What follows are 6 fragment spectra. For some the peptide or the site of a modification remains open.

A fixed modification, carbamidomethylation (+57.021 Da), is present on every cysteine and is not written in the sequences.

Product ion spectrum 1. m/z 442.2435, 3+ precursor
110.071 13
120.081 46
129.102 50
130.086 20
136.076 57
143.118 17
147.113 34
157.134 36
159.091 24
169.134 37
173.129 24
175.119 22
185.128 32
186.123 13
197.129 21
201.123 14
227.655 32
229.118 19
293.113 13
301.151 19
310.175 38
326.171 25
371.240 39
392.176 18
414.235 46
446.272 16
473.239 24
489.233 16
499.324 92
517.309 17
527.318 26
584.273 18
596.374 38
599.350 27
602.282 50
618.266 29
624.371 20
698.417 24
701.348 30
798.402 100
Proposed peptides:
#1 GKDLLPVEYYK | 0.99
Mods: none
Molecular formula: C63H97N13O18
Cleavages seen: 9 of 10
Neutral mass: 1323.709 Da
Stretches of unproven order: G1-K2
Peaks accounted for:
110.071 13 n/a
120.081 46 n/a
129.102 50 y1-H2O
130.086 20 y1-NH3
136.076 57 imm Y
143.118 17 n/a
147.113 34 y1
157.134 36 n/a
159.091 24 n/a
169.134 37 int. PV-CO
173.129 24 n/a
175.119 22 n/a
185.128 32 n/a
186.123 13 b2
197.129 21 int. PV
201.123 14 int. DL-CO
227.655 32 n/a
229.118 19 int. DL
293.113 13 int. EY
301.151 19 b3
310.175 38 y2
326.171 25 int. PVE
371.240 39 n/a
392.176 18 n/a
414.235 46 b4
446.272 16 n/a
473.239 24 y3
489.233 16 int. PVEY
499.324 92 a5
517.309 17 n/a
527.318 26 b5
584.273 18 y4-H2O
596.374 38 a6
599.350 27 n/a
602.282 50 y4
618.266 29 n/a
624.371 20 b6
698.417 24 n/a
701.348 30 y5
798.402 100 y6

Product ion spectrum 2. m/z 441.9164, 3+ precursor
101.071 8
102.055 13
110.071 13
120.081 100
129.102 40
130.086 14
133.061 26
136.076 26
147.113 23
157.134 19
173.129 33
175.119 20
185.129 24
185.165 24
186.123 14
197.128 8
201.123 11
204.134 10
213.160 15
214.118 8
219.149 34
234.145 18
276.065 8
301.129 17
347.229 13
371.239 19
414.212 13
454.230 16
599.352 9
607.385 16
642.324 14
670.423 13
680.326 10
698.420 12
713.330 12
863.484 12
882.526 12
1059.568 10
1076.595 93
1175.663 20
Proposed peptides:
#1 TVIALLTHDNAR | 0.70
#2 FVNVVQTFGRR via the M+1 peak | 0.05
Another sequence also explains some of the peaks.
Neutral mass: 1322.727 Da
Peaks accounted for for the first candidate:
101.071 8 n/a
102.055 13 n/a
110.071 13 imm H
120.081 100 n/a
129.102 40 n/a
130.086 14 n/a
133.061 26 n/a
136.076 26 n/a
147.113 23 n/a
157.134 19 n/a
173.129 33 a2
175.119 20 y1
185.129 24 n/a
185.165 24 n/a
186.123 14 n/a
197.128 8 n/a
201.123 11 b2
204.134 10 n/a
213.160 15 n/a
214.118 8 n/a
219.149 34 n/a
234.145 18 n/a
276.065 8 n/a
301.129 17 n/a
347.229 13 n/a
371.239 19 n/a
414.212 13 n/a
454.230 16 n/a
599.352 9 n/a
607.385 16 n/a
642.324 14 n/a
670.423 13 n/a
680.326 10 n/a
698.420 12 n/a
713.330 12 y6
863.484 12 n/a
882.526 12 n/a
1059.568 10 n/a
1076.595 93 n/a
1175.663 20 n/a

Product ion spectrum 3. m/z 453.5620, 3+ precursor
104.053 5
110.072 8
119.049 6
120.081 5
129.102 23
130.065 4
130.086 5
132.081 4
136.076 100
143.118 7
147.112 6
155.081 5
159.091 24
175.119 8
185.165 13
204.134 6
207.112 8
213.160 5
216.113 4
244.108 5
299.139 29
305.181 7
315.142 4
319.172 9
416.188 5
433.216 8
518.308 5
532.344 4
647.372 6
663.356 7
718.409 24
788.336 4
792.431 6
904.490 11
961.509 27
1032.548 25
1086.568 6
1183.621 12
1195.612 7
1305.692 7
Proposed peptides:
#1 YYAGWADKVTGK | 0.99
Mods: none
Molecular formula: C64H91N15O18
Cleavages seen: 10 of 11
Neutral mass: 1357.664 Da
Stretches of unproven order: K8-V9
Peaks accounted for:
104.053 5 n/a
110.072 8 n/a
119.049 6 n/a
120.081 5 n/a
129.102 23 y1-H2O
130.065 4 n/a
130.086 5 y1-NH3
132.081 4 n/a
136.076 100 imm Y
143.118 7 n/a
147.112 6 y1
155.081 5 n/a
159.091 24 imm W
175.119 8 n/a
185.165 13 n/a
204.134 6 y2
207.112 8 n/a
213.160 5 n/a
216.113 4 int. GW-CO
244.108 5 int. GW
299.139 29 a2
305.181 7 y3
315.142 4 n/a
319.172 9 n/a
416.188 5 n/a
433.216 8 n/a
518.308 5 n/a
532.344 4 y5
647.372 6 y6
663.356 7 n/a
718.409 24 y7
788.336 4 n/a
792.431 6 n/a
904.490 11 y8
961.509 27 y9
1032.548 25 y10
1086.568 6 n/a
1183.621 12 n/a
1195.612 7 y11
1305.692 7 n/a

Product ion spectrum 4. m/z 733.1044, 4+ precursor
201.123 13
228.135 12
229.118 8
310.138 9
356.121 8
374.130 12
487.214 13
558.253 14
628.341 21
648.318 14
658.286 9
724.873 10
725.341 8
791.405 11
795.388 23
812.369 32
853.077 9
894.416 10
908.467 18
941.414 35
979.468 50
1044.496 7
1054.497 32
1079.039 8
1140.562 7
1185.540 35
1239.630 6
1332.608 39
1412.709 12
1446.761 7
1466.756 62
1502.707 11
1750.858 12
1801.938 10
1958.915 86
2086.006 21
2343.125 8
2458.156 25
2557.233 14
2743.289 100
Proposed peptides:
#1 SVGEVDWAKPGTAEGLFMLESFCKDR | 0.99
Mods: only the fixed ones
Molecular formula: C129H197N33O41S2
Cleavages seen: 14 of 25
Neutral mass: 2928.388 Da
Stretches of unproven order: S1-V2, G3-E4, P10-E14, G15-L16, F22-R26
Peaks accounted for:
201.123 13 int. EV-CO
228.135 12 n/a
229.118 8 int. EV
310.138 9 n/a
356.121 8 n/a
374.130 12 n/a
487.214 13 n/a
558.253 14 n/a
628.341 21 n/a
648.318 14 n/a
658.286 9 y10-NH3^2
724.873 10 n/a
725.341 8 y5
791.405 11 n/a
795.388 23 n/a
812.369 32 y6
853.077 9 y22^3
894.416 10 n/a
908.467 18 n/a
941.414 35 y7
979.468 50 y17^2
1044.496 7 n/a
1054.497 32 y8
1079.039 8 y19^2
1140.562 7 n/a
1185.540 35 y9
1239.630 6 n/a
1332.608 39 y10
1412.709 12 n/a
1446.761 7 n/a
1466.756 62 n/a
1502.707 11 y12
1750.858 12 n/a
1801.938 10 n/a
1958.915 86 n/a
2086.006 21 y18
2343.125 8 y20
2458.156 25 y21
2557.233 14 y22
2743.289 100 y24

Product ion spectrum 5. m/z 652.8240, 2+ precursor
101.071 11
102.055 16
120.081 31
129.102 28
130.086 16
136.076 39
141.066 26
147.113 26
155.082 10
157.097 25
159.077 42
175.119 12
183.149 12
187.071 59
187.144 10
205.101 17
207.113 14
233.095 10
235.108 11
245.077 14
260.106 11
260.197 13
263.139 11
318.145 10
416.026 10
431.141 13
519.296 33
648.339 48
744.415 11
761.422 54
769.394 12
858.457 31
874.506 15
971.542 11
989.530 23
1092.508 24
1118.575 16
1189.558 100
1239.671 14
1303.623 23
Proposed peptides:
#1 GEEDLLEMQIK | 0.99
Mods: none
Molecular formula: C55H93N13O21S
Cleavages seen: 8 of 10
Neutral mass: 1303.633 Da
Stretches of unproven order: G1-E2, M8-Q9
Peaks accounted for:
101.071 11 imm Q
102.055 16 imm E
120.081 31 n/a
129.102 28 y1-H2O
130.086 16 y1-NH3
136.076 39 n/a
141.066 26 n/a
147.113 26 y1
155.082 10 n/a
157.097 25 n/a
159.077 42 a2
175.119 12 n/a
183.149 12 n/a
187.071 59 b2
187.144 10 n/a
205.101 17 n/a
207.113 14 n/a
233.095 10 n/a
235.108 11 n/a
245.077 14 int. ED
260.106 11 int. MQ
260.197 13 y2
263.139 11 n/a
318.145 10 n/a
416.026 10 n/a
431.141 13 b4
519.296 33 y4
648.339 48 y5
744.415 11 n/a
761.422 54 y6
769.394 12 n/a
858.457 31 n/a
874.506 15 y7
971.542 11 n/a
989.530 23 y8
1092.508 24 n/a
1118.575 16 y9
1189.558 100 n/a
1239.671 14 n/a
1303.623 23 n/a

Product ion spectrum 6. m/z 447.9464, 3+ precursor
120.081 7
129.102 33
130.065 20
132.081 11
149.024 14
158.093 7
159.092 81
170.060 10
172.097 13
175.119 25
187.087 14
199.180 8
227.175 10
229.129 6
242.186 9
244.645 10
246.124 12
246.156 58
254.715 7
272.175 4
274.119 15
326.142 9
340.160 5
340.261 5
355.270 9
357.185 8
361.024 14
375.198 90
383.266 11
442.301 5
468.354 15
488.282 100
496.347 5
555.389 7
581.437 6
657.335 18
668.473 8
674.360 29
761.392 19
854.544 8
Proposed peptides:
#1 LKLLLSWLEAR | 0.98
Mods: none
Molecular formula: C64H108N16O15
Cleavages seen: 9 of 10
Neutral mass: 1340.817 Da
Stretches of unproven order: L1-K2
Peaks accounted for:
120.081 7 n/a
129.102 33 n/a
130.065 20 n/a
132.081 11 n/a
149.024 14 n/a
158.093 7 y1-NH3
159.092 81 imm W
170.060 10 n/a
172.097 13 n/a
175.119 25 y1
187.087 14 n/a
199.180 8 int. LL-CO
227.175 10 int. LL
229.129 6 y2-NH3
242.186 9 b2
244.645 10 y4^2
246.124 12 int. SW-CO
246.156 58 y2
254.715 7 n/a
272.175 4 n/a
274.119 15 int. SW
326.142 9 n/a
340.160 5 n/a
340.261 5 int. LLL
355.270 9 b3
357.185 8 y3-H2O
361.024 14 n/a
375.198 90 y3
383.266 11 n/a
442.301 5 n/a
468.354 15 b4
488.282 100 y4
496.347 5 n/a
555.389 7 n/a
581.437 6 b5
657.335 18 y5-NH3
668.473 8 b6
674.360 29 y5
761.392 19 y6
854.544 8 b7

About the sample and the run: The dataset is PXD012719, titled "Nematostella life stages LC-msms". Sample origin: Nematostella vectensis. The proteins underwent trypsin digestion. Mass spectrometer used: Q Exactive. Note that fragments of known charge are reported as if singly charged.